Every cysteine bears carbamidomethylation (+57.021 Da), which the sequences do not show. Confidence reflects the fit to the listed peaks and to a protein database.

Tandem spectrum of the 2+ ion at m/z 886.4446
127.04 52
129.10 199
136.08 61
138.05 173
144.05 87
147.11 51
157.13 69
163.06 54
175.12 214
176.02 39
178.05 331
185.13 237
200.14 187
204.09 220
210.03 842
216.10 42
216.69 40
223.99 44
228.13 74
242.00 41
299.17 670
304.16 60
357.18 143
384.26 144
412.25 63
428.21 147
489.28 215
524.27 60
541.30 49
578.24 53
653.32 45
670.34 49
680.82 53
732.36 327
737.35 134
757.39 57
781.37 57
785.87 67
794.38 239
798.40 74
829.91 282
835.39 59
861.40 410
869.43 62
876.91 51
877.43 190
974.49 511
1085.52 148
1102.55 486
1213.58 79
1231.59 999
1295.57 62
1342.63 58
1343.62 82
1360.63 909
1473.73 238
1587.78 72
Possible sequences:
- IANLEEQLENEGKER	0.99
Mods: none | Calculated monoisotopic mass: 1770.8748 Da | Precursor mass error: -0.1 ppm | Matched intensity: 75% | Cleavages seen: 12 of 14 | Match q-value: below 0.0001 | Protein: Myosin heavy chain, non-muscle (zip, Q99323) | Protein positions: 1907-1921 | Protein's organism: Drosophila melanogaster | Precursor neutral mass: 1770.875 Da
Ions assigned:
175.12 y(1)
304.16 y(2)
489.28 y(4)
732.36 y(6)
861.40 y(7)
974.49 y(8)
1102.55 y(9)
1231.59 y(10)
1360.63 y(11)
680.82 y(11) 2+
1473.73 y(12)
737.35 y(12) 2+
1587.78 y(13)
794.38 y(13) 2+
829.91 y(14) 2+
185.13 b(2)
299.17 b(3)
412.25 b(4)
541.30 b(5)
670.34 b(6)
798.40 b(7)
1085.52 y(9)-NH3
1213.58 y(10)-H2O
1342.63 y(11)-H2O
1343.62 y(11)-NH3
785.87 y(13)-NH3 2+
524.27 b(5)-NH3
653.32 b(6)-NH3
781.37 b(7)-NH3
157.13 a(2)
384.26 a(4)
877.43 parent-H2O 2+
200.14 NL-CO internal
228.13 NL internal
357.18 NLE internal
428.21 ANLE internal

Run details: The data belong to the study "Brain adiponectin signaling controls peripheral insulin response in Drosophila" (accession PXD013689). The material is from Drosophila melanogaster. Experimental condition: material: whole larvae lysate; extract: anti-Myc immunoprecipitation. The peptides come from proteins digested with trypsin. The mass spectrometer used for acquisition was Q Exactive.